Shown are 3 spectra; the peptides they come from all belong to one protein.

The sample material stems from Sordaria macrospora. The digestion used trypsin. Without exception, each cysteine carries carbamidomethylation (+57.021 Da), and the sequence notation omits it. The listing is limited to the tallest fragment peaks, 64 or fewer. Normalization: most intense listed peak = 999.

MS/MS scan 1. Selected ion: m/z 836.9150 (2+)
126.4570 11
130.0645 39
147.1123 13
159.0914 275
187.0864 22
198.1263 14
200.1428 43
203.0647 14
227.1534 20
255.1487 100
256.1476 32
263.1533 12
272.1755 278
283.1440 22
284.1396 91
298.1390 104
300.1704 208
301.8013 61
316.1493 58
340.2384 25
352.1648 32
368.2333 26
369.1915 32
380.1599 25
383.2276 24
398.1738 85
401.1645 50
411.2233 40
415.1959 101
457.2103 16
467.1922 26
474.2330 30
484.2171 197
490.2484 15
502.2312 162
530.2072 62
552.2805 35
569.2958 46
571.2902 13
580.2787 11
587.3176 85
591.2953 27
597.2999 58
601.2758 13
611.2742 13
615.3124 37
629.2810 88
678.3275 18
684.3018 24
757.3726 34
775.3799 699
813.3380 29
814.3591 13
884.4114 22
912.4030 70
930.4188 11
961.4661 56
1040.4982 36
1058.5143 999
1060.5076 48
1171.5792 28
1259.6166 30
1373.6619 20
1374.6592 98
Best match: WLDSIPWPSTDEVK, firm, 99%
Marked peaks:
126.4570 11 unknown
130.0645 39 unknown
147.1123 13 y1
159.0914 275 immonium W
187.0864 22 unknown
198.1263 14 unknown
200.1428 43 unknown
203.0647 14 internal-DS
227.1534 20 unknown
255.1487 100 unknown
256.1476 32 unknown
263.1533 12 unknown
272.1755 278 a2
283.1440 22 unknown
284.1396 91 internal-PW
298.1390 104 internal-LDS-18
300.1704 208 b2
301.8013 61 unknown
316.1493 58 internal-LDS
340.2384 25 unknown
352.1648 32 unknown
368.2333 26 unknown
369.1915 32 unknown
380.1599 25 unknown
383.2276 24 unknown
398.1738 85 unknown
401.1645 50 internal-PSTD
411.2233 40 unknown
415.1959 101 b3
457.2103 16 unknown
467.1922 26 unknown
474.2330 30 a4
484.2171 197 b4-18
490.2484 15 y4
502.2312 162 b4
530.2072 62 internal-PSTDE
552.2805 35 unknown
569.2958 46 unknown
571.2902 13 unknown
580.2787 11 unknown
587.3176 85 a5
591.2953 27 y5
597.2999 58 b5-18
601.2758 13 unknown
611.2742 13 unknown
615.3124 37 b5
629.2810 88 unknown
678.3275 18 y6
684.3018 24 unknown
757.3726 34 y7-18
775.3799 699 y7
813.3380 29 unknown
814.3591 13 unknown
884.4114 22 unknown
912.4030 70 unknown
930.4188 11 unknown
961.4661 56 y8
1040.4982 36 y9-18
1058.5143 999 y9
1060.5076 48 unknown
1171.5792 28 unknown
1259.6166 30 unknown
1373.6619 20 y12
1374.6592 98 unknown

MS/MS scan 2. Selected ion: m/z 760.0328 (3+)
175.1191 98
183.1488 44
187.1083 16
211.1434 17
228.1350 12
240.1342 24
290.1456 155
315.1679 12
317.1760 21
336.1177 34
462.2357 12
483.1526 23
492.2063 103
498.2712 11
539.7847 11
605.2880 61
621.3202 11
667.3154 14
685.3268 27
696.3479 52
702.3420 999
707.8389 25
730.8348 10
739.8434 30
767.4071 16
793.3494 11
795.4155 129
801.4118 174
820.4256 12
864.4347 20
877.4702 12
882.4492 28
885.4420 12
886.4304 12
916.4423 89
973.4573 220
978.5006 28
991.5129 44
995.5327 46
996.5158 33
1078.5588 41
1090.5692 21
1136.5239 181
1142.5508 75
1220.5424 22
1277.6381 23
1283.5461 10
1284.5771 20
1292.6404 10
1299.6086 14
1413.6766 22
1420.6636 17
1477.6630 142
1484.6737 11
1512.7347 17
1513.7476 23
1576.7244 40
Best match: KEFGPHVSLM[Oxidation]YGDVPISDDR, firm, 99%
Marked peaks:
175.1191 98 y1
183.1488 44 internal-PI-28
187.1083 16 internal-VS
211.1434 17 internal-PI
228.1350 12 unknown
240.1342 24 b2-18
290.1456 155 y2
315.1679 12 unknown
317.1760 21 unknown
336.1177 34 internal-YGD
462.2357 12 b4
483.1526 23 internal-M[Oxidation]YGD
492.2063 103 y4
498.2712 11 b9^2+
539.7847 11 unknown
605.2880 61 y5
621.3202 11 unknown
667.3154 14 unknown
685.3268 27 unknown
696.3479 52 b6
702.3420 999 y6
707.8389 25 unknown
730.8348 10 b13-17^2+
739.8434 30 unknown
767.4071 16 unknown
793.3494 11 unknown
795.4155 129 b7
801.4118 174 y7
820.4256 12 unknown
864.4347 20 b8-18
877.4702 12 unknown
882.4492 28 b8
885.4420 12 b16-17^2+
886.4304 12 unknown
916.4423 89 y8
973.4573 220 y9
978.5006 28 b9-17
991.5129 44 unknown
995.5327 46 b9
996.5158 33 unknown
1078.5588 41 unknown
1090.5692 21 unknown
1136.5239 181 y10
1142.5508 75 unknown
1220.5424 22 unknown
1277.6381 23 unknown
1283.5461 10 y11
1284.5771 20 unknown
1292.6404 10 unknown
1299.6086 14 unknown
1413.6766 22 b13-64
1420.6636 17 unknown
1477.6630 142 b13
1484.6737 11 unknown
1512.7347 17 unknown
1513.7476 23 unknown
1576.7244 40 unknown

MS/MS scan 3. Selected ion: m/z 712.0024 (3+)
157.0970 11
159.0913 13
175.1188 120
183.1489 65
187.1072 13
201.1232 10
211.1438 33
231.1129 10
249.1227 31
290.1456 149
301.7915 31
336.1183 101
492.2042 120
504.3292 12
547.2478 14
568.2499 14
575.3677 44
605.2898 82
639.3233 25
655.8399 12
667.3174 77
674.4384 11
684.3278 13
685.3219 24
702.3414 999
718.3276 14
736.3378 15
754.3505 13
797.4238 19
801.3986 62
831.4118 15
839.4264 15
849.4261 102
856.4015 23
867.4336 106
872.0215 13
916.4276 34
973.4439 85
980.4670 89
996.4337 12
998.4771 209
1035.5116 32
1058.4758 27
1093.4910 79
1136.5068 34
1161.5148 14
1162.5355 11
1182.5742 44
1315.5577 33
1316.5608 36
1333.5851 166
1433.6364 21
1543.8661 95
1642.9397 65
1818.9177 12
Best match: EFGPHVSLMYGDVPISDDR, firm, 99%
Marked peaks:
157.0970 11 unknown
159.0913 13 unknown
175.1188 120 y1
183.1489 65 internal-PI-28
187.1072 13 internal-VS
201.1232 10 internal-SL
211.1438 33 internal-PI
231.1129 10 unknown
249.1227 31 a2
290.1456 149 y2
301.7915 31 unknown
336.1183 101 internal-YGD
492.2042 120 y4
504.3292 12 unknown
547.2478 14 unknown
568.2499 14 b5
575.3677 44 unknown
605.2898 82 y5
639.3233 25 a6
655.8399 12 unknown
667.3174 77 b6
674.4384 11 unknown
684.3278 13 y6-18
685.3219 24 unknown
702.3414 999 y6
718.3276 14 unknown
736.3378 15 b7-18
754.3505 13 b7
797.4238 19 unknown
801.3986 62 unknown
831.4118 15 unknown
839.4264 15 unknown
849.4261 102 b8-18
856.4015 23 b16-18^2+
867.4336 106 b8
872.0215 13 unknown
916.4276 34 y8
973.4439 85 unknown
980.4670 89 b9-18
996.4337 12 unknown
998.4771 209 b9
1035.5116 32 unknown
1058.4758 27 unknown
1093.4910 79 unknown
1136.5068 34 unknown
1161.5148 14 unknown
1162.5355 11 unknown
1182.5742 44 unknown
1315.5577 33 unknown
1316.5608 36 unknown
1333.5851 166 b12
1433.6364 21 unknown
1543.8661 95 unknown
1642.9397 65 unknown
1818.9177 12 unknown

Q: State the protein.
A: 2',3'-cyclic-nucleotide 3'-phosphodiesterase (SMACR_03260, A0A8S9A1P6).

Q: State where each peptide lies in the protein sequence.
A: WLDSIPWPSTDEVK (70-83), KEFGPHVSLMYGDVPISDDR (141-160), EFGPHVSLMYGDVPISDDR (142-160).

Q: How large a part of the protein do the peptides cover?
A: Covered residues: 34/212 (16%).